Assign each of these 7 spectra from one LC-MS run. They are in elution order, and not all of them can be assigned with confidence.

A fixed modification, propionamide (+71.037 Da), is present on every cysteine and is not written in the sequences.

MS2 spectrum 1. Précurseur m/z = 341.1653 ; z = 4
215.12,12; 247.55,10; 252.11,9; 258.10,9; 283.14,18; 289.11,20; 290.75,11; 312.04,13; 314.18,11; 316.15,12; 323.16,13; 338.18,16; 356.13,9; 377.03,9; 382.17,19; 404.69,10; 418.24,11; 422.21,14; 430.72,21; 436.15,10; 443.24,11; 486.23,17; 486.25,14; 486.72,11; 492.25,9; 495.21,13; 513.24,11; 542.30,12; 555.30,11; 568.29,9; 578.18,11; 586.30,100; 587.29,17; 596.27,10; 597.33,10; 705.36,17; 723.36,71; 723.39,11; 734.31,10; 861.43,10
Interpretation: VCVEHHTFYR
Confidence in the match: 90%
Peak assignments: 338.18 is y2, 422.21 is y6-17^2, 430.72 is y6^2, 486.23 is y7-18^2, 486.72 is y7-17^2, 568.29 is y4-18, 586.30 is y4, 723.36 is y5

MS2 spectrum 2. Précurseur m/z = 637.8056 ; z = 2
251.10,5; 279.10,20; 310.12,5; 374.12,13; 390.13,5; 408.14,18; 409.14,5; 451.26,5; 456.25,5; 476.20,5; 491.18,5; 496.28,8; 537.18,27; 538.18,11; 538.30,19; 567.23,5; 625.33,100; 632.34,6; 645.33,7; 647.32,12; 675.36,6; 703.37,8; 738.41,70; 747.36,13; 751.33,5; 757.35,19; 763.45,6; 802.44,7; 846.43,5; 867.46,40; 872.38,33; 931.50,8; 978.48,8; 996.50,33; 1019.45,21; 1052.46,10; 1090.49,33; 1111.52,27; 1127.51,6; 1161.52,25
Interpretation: YDEEISSLYR
Confidence in the match: 99%
Peak assignments: 251.10 is a2, 279.10 is b2, 374.12 is DEE internal, 390.13 is b3-18, 408.14 is b3, 451.26 is y3, 537.18 is b4, 538.30 is y4, 625.33 is y5, 738.41 is y6, 867.46 is y7, 978.48 is y8-18, 996.50 is y8, 1111.52 is y9

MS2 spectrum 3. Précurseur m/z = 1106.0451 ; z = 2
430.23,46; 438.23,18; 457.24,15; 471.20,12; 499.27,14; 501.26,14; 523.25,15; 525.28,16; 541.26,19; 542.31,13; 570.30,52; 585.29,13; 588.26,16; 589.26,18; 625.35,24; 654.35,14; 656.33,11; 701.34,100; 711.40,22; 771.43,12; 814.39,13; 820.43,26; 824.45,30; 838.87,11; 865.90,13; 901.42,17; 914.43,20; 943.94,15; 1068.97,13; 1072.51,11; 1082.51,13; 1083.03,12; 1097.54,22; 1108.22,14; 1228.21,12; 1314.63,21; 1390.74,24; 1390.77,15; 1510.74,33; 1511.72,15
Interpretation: AAAIGWMPVANCPM[Oxidation]PLAPADK
Confidence in the match: 90%
Peak assignments: 430.23 is y4, 501.26 is y5, 542.31 is a6, 570.30 is b6, 701.34 is b7, 711.40 is y7, 914.43 is y16^2, 1097.54 is prec-17^2, 1314.63 is y12, 1510.74 is y14

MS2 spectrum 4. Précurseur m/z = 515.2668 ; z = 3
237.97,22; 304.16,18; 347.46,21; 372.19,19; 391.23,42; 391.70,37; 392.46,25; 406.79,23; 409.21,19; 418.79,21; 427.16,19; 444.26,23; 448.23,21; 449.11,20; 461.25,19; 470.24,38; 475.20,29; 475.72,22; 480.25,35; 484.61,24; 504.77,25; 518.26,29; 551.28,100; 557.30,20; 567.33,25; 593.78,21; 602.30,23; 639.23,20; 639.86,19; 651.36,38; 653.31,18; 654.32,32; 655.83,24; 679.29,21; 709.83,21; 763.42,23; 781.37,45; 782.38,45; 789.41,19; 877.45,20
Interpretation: RPHFDQLVAAFDK
Confidence in the match: 90%
Peak assignments: 409.21 is y3, 480.25 is y4, 551.28 is y5, 653.31 is b5, 763.42 is y7, 781.37 is b6, 782.38 is b6 isotope

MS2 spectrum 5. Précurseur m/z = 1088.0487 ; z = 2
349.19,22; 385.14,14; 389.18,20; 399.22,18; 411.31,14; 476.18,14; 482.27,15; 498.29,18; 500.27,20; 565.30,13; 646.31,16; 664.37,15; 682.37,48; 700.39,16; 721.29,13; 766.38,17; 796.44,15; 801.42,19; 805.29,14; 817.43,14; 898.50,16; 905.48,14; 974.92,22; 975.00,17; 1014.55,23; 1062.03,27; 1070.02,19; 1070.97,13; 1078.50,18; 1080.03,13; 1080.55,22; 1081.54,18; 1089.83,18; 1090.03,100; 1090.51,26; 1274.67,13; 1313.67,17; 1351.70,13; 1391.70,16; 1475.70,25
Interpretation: DGLITTVYFYELQENLEK
Confidence in the match: 60%
Peak assignments: 399.22 is b4, 482.27 is b5-18, 500.27 is b5, 682.37 is b7-18, 700.39 is b7, 1475.70 is y11

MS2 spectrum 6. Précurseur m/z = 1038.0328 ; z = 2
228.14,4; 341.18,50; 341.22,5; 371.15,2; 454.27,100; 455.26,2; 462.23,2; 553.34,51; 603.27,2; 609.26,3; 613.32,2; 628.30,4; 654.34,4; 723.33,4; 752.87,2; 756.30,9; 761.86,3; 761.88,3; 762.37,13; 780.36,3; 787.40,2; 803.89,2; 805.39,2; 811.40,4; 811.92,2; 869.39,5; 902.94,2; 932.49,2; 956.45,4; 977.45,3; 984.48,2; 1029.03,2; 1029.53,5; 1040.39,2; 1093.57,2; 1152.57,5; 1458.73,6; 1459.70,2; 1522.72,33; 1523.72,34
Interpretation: [Acetyl]-AVQLVPDSALGLLM[Oxidation]M[Oxidation]TEGR
Confidence in the match: 99%
Peak assignments: 341.18 is b3, 341.22 is VQL internal, 371.15 is PDSA internal, 454.27 is b4, 462.23 is y4, 553.34 is b5, 609.26 is y5, 752.87 is y14-18^2, 756.30 is y6, 761.86 is y14^2, 811.40 is y15^2, 869.39 is y7, 1029.03 is prec-18^2, 1029.53 is prec-17^2, 1093.57 is b11, 1152.57 is y10, 1458.73 is y14-64, 1522.72 is y14, 1523.72 is y14 isotope

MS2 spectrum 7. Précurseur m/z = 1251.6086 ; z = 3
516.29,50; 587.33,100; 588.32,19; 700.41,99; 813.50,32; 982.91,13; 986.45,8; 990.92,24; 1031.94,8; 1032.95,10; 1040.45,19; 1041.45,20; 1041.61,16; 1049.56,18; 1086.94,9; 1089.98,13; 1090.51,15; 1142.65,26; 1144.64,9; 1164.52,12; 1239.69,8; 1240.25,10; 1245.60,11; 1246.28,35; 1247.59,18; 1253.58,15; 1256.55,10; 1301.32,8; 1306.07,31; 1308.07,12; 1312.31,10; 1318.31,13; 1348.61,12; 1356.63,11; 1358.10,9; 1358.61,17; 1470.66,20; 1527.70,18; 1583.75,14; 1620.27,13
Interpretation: EIYCHMTCATDTNNIQVVFDAVTDIIIANNLR
Confidence in the match: 90%
Peak assignments: 516.29 is y4, 587.33 is y5, 700.41 is y6, 813.50 is y7, 990.92 is b16^2, 1031.94 is b17-17^2, 1040.45 is b17^2, 1041.61 is y9, 1089.98 is b18^2, 1142.65 is y10, 1245.60 is prec-18^3, 1256.55 is b21^2, 1306.07 is b22^2, 1356.63 is b23^2, 1470.66 is b25^2, 1583.75 is b27^2

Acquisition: Sample origin: Homo sapiens. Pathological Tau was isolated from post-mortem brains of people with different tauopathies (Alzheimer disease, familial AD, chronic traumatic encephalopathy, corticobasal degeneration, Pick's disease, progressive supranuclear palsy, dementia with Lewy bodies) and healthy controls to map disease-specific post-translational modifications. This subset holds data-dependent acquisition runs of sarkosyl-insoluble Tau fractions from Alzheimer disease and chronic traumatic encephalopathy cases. Conditions of this sample: material: cerebral cortex; clinical group: chronic traumatic encephalopathy; extract: sarkosyl-insoluble fraction. The digest was prepared with trypsin. The instrument used was timsTOF Pro.